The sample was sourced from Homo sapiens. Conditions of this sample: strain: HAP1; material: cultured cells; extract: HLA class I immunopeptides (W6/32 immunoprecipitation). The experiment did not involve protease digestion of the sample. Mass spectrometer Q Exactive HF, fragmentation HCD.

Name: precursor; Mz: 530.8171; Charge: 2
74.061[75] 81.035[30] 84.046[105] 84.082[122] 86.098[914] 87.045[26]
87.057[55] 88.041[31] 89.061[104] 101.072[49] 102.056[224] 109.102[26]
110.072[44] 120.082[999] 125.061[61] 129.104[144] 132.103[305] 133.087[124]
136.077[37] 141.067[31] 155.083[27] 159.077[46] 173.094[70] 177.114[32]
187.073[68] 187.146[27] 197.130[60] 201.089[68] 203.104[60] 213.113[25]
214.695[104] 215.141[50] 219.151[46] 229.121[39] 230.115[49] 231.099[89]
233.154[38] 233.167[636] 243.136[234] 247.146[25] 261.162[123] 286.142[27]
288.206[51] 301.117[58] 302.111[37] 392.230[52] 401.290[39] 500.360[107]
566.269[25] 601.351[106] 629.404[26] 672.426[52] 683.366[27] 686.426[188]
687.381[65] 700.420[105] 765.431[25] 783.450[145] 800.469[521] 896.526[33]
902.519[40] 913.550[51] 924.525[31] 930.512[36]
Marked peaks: y1 +L (132.103) | y2 +R (288.206) | y3 +I (401.290) | y4 +V (500.360) | y5 +E (629.404) | y6 +G (686.426) | y7 +N (800.469) | y8 +L (913.550) | b2 +FL (261.162) | y8-NH3 (896.526) | a2 (233.167) | internal-GE-CO (159.077) | internal-GE (187.073) | internal-EV (229.121) | internal-GEV (286.142) | internal-NGE (301.117) | Imm-E-H2O (84.046) | Imm-L/I (86.098) | Imm-N (87.057) | Imm-E (102.056) | Imm-F (120.082)
Call: FLNGEVIRL [very strong, 99%]
Calculated monoisotopic mass: 1059.6077 Da
Explained intensity: 63%
Cleavages seen: 8 of 8
Organism: Homo sapiens
Neutral mass: 1059.620 Da
Residues the ladder does not order: none